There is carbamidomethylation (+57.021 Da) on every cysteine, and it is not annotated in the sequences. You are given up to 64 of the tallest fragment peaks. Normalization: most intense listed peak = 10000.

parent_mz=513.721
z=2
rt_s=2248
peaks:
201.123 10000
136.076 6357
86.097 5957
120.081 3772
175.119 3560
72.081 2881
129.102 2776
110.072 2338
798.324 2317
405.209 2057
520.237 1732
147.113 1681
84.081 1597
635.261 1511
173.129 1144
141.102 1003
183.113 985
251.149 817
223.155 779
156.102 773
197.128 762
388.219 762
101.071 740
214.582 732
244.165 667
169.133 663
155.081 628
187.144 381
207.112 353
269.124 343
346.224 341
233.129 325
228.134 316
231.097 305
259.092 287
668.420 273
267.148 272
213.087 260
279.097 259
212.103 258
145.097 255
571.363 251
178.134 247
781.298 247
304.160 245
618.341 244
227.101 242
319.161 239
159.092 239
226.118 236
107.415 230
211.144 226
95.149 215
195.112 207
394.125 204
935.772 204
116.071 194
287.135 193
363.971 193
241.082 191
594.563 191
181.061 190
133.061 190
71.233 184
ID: DIYDDTER (high, 99%)
Modifications: none
Chemical formula: C42H63N11O19
Explained intensity: 52%
Backbone bonds with an ion: 6 of 7
Residues whose order the peaks leave open: D1-I2
Assignments:
175.119	y(1)
304.160	y(2)
405.209	y(3)
520.237	y(4)
635.261	y(5)
798.324	y(6)
287.135	y(2)-NH3
781.298	y(6)-NH3
201.123	a(2)
213.087	internal-TE-H2O
231.097	internal-TE
279.097	internal-YD
394.125	internal-YDD
86.097	imm(L/I)
136.076	imm(Y)

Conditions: The sample material stems from Saccharomyces cerevisiae. Conditions of this sample: medium: YPD. The protease here was trypsin. The experiment used Q Exactive HF as its mass spectrometer.